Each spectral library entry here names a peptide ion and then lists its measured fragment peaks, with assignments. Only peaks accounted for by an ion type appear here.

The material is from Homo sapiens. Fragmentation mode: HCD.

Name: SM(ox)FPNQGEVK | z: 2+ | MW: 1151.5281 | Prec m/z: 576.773
  120.081:39 imm(F)
  129.102:83 y1-H2O
  130.086:34 y1-NH3
  147.113:75 y1
  171.077:141 b2-CH4SO
  235.075:691 b2
  246.181:78 y2
  318.144:42 b3-CH4SO
  382.141:170 b3
  386.202:81 y7^2
  432.245:38 y4
  459.736:124 y8^2
  526.225:45 int PNQGE
  544.770:71 precursor-CH4SO^2
  674.345:90 y6
  771.401:1000 y7
  901.449:37 y8-NH3
  918.469:683 y8
END
Probability: 99%